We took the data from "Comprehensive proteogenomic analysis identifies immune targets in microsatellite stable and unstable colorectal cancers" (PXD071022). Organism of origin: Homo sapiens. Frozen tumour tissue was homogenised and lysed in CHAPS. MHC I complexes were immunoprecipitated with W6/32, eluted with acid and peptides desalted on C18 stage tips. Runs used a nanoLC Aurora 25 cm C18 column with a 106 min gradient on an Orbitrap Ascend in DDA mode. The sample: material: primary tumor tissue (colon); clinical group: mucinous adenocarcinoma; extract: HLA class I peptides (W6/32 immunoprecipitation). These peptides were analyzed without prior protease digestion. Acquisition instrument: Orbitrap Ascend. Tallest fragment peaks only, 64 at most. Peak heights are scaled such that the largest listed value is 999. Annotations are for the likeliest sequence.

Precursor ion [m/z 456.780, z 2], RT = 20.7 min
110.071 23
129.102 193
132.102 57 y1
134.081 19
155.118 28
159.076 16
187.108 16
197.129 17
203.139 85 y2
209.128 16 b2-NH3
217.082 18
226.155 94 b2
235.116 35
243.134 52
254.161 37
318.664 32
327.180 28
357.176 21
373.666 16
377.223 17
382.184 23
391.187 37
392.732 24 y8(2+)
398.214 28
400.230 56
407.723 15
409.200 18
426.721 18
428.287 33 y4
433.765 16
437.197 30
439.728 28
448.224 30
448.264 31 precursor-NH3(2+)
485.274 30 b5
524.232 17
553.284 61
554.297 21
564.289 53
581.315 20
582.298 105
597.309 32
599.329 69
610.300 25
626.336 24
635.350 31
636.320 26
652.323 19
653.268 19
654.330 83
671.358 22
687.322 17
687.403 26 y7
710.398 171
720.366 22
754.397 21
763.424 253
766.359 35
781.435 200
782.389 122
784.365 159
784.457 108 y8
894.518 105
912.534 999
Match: KPTGTPKAL
Conf.: probable, 85%
Could also be: another sequence or form [unlikely, 15%]
Modifications: none | Molecular formula: C41H73N11O12 | Calculated monoisotopic mass: 911.5440 Da | Share of listed intensity explained: 12% | Source protein: Monoglyceride lipase (MGLL, Q99685) | Position in protein: 36-44 | Protein's organism: Homo sapiens | Neutral mass: 911.545 Da | Order not fixed by the main ion series: T3-T5, P6-K7